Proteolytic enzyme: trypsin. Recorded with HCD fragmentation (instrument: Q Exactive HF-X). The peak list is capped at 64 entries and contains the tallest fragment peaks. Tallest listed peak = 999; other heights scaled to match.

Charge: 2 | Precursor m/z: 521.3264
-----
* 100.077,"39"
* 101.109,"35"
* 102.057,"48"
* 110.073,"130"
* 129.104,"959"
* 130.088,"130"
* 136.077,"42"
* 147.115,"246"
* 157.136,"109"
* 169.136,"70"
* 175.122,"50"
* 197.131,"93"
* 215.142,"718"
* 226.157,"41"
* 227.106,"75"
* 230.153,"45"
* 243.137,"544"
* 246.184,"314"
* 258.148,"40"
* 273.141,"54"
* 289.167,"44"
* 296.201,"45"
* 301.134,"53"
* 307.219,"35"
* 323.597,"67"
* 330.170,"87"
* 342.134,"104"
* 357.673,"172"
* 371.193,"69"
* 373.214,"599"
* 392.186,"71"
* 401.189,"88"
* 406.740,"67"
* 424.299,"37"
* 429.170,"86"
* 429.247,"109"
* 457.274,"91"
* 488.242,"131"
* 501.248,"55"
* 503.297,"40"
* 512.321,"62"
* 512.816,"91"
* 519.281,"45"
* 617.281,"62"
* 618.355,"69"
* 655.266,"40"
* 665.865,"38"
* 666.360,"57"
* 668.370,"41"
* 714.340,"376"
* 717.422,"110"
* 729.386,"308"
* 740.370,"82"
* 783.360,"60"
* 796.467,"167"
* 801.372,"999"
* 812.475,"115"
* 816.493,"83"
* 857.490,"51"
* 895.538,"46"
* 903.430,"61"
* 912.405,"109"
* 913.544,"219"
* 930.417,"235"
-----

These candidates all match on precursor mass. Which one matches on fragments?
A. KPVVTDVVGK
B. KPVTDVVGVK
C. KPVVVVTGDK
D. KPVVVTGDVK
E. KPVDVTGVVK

Candidate D.

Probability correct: 99%
Explained peaks: {"a1": 101.11, "y1-H2O": 129.10, "y1-NH3": 130.09, "y1": 147.12, "b2": 226.16, "y2": 246.18, "b3-H2O": 307.22, "b4": 424.30, "y9++": 457.27, "precursor-H2O++": 512.32, "precursor-NH3++": 512.82, "y5": 519.28, "y6": 618.36, "y7": 717.42, "b8": 796.47, "y8": 816.49, "b9": 895.54, "y9": 913.54}
Probably co-isolated: IESPEDPEK, charge 2, m/z 522.26; its peaks: b2 243.14, b3 330.17, y3 373.21, y4 488.24, y5 617.28, y6 714.34, y7 801.37, y8 930.42